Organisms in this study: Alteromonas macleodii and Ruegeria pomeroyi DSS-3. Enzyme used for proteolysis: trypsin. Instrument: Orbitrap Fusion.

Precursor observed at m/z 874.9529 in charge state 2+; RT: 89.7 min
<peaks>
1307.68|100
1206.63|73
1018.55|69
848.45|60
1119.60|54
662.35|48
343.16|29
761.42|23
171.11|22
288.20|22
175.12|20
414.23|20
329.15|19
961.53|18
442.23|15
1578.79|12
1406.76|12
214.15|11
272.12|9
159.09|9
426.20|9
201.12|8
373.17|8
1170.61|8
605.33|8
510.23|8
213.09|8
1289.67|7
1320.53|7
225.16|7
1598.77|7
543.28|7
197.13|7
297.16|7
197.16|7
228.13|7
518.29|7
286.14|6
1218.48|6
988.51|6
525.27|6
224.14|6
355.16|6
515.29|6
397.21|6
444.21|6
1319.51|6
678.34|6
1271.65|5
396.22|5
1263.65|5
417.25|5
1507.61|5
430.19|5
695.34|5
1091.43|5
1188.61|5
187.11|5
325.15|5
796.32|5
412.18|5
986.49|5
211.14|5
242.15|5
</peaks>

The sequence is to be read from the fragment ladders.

The precursor ion at m/z 874.9529 carries charge 2+, so its neutral mass is 1747.891 Da.

y series | from C-terminus | start H2O + H+ (19.018):
y1 175.12: +156.10 = R
y2 288.20: +113.08 = L/I
y3 417.25: +129.05 = E
y4 518.29: +101.04 = T
y5 605.33: +87.04 = S
y6 662.35: +57.02 = G
y7 761.42: +99.07 = V
y8 848.45: +87.03 = S
y9 961.53: +113.08 = L/I
y10 1018.55: +57.02 = G
y11 1119.60: +101.05 = T
y12 1206.63: +87.03 = S
y13 1307.68: +101.05 = T
y? 1578.79: +271.11 = possibly D + R (order not shown)
The gap from the last y ion to the whole peptide (MH+) is 170.11, which corresponds to possibly A + V, or G + L/I (order not shown)

With a proton (1.007) as the starting point, the b ladder from the N-terminus reads:
b2 171.11: +170.10 = possibly A + V, or G + L/I (order not shown)
b3 228.13: +57.02 = G
b4 343.16: +115.03 = D
b5 442.23: +99.07 = V
b6 543.28: +101.05 = T

Partial sequence: <170.10>GDVTSTGLSVGSTELR. I and L are not distinguished.

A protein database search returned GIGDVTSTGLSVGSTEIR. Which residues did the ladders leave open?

- GI: calculated 170.106, observed 170.10
Its calculated mass is 1747.895 Da, and the precursor gives 1747.891.

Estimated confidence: 0.99
Peaks accounted for: 171.11 b2, 175.12 y1, 187.11 internal SV, 201.12 internal VT, 228.13 b3, 272.12 internal GDV, 286.14 internal IGD, 288.20 y2, 325.15 b4-H2O, 343.16 b4, 373.17 internal GDVT, 414.23 a5, 417.25 y3, 442.23 b5, 518.29 y4, 525.27 b6-H2O, 543.28 b6, 605.33 y5, 662.35 y6, 761.42 y7, 848.45 y8, 961.53 y9, 1018.55 y10, 1119.60 y11, 1188.61 y12-H2O, 1206.63 y12, 1289.67 y13-H2O, 1307.68 y13, 1578.79 y16